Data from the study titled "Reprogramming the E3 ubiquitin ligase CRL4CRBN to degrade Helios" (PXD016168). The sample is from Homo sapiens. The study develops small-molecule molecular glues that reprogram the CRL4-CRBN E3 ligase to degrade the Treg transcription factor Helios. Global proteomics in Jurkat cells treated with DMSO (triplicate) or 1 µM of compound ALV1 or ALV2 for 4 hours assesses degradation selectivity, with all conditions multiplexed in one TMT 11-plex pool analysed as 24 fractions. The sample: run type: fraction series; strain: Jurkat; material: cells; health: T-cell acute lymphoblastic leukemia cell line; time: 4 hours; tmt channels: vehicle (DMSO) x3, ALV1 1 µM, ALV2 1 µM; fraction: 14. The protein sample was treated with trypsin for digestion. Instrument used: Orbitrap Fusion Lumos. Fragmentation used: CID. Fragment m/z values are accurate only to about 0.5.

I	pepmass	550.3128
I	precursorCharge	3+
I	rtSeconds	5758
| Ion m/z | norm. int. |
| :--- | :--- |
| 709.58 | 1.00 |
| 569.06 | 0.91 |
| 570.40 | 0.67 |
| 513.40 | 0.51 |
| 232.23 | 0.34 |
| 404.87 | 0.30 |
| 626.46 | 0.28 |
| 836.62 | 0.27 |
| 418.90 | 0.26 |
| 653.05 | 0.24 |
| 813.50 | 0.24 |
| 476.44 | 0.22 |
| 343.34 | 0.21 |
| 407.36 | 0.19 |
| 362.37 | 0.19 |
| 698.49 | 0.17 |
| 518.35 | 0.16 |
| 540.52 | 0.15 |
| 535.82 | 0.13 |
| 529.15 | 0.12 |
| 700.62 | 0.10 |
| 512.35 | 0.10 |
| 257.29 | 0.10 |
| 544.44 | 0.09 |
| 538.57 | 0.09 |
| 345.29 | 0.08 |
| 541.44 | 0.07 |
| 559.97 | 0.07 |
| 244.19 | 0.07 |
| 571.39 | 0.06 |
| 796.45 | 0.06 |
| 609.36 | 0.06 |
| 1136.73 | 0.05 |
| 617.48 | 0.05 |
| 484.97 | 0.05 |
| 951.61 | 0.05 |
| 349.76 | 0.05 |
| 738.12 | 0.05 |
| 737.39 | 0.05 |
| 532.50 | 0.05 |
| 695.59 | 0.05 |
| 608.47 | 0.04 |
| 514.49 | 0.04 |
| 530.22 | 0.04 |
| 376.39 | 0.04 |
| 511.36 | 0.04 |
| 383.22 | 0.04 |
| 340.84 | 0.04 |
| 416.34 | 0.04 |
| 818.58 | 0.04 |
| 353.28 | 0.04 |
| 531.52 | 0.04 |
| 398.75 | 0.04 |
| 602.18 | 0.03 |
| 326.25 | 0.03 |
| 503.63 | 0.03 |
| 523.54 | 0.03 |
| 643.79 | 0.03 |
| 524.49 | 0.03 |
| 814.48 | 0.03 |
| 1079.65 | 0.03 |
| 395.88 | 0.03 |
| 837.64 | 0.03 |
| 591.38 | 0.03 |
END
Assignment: [+229.1629]-IPEGPIDQGPAIGR (high, 99%)
Formula: C70[13C]4H122N19[15N]O22
Intensity explained: 80%
Backbone bonds with an ion: 11 of 13
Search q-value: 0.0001
From protein: Alpha-(1,6)-fucosyltransferase (FUT8, Q9BYC5)
Location: 69-82
Neutral mass: 1647.917 Da
Residues the ladder does not order: P2-G4
Fragment ions: y2 (232.23); y3 (345.29); y4 (416.34); y5 (513.40); y5 2+ (257.29); y6 (570.40); y7 (698.49); y7 2+ (349.76); y8 (813.50); y8 2+ (407.36); y10 2+ (512.35); b1 (343.34); b4 (626.46); b5 2+ (362.37); b6 (836.62); b6 2+ (418.90); b7 (951.61); b7 2+ (476.44); b8 (1079.65); b8 2+ (540.52); b9 (1136.73); b9 2+ (569.06); b10 2+ (617.48); b11 2+ (653.05); b12 2+ (709.58); b13 2+ (738.12); y8-NH3 (796.45); b6-H2O (818.58); b9-H2O 2+ (559.97); b12-H2O 2+ (700.62); parent-H2O 3+ (544.44); y5 isotope (514.49); y6 isotope (571.39); y8 isotope (814.48); b6 isotope (837.64)